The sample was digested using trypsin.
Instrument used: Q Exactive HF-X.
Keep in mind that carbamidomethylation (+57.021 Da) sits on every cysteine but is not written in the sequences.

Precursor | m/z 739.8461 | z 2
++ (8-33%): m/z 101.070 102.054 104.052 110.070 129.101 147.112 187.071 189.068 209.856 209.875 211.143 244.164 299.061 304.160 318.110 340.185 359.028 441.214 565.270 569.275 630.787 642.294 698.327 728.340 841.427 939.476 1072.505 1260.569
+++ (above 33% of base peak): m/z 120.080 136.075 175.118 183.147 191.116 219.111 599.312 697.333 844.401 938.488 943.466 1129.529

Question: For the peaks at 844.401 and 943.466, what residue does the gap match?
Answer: Gap of 99.065 observed, consistent with residue mass 99.068 for valine (V).

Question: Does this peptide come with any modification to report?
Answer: Modifications to report: none.

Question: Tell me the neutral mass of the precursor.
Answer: 1477.678 Da. Working: subtract the proton mass 1.00728 from the m/z, then multiply by 2.

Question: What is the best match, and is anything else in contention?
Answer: FAMGEVFQQHER (confidence 0.99)

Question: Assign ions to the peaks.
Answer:
immonium Q: 101.070
immonium E: 102.054
immonium M: 104.052
immonium H: 110.070
immonium F: 120.080
y1: 175.118
internal GE: 187.071
internal MG: 189.068
a2: 191.116
b2: 219.111
y2: 304.160
internal MGE: 318.110
y3: 441.214
y9++: 565.270
y4: 569.275
y10++: 630.787
y5: 697.333
y6: 844.401
y7: 943.466
y8: 1072.505
y9: 1129.529
y10: 1260.569

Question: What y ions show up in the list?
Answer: y1, y2, y3, y4, y5, y6, y7, y8, y9 and y10.

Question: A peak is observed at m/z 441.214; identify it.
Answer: m/z 441.214 is assigned as y3, that is, the last 3 residues (HER), charge 1+.

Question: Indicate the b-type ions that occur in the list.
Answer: b2.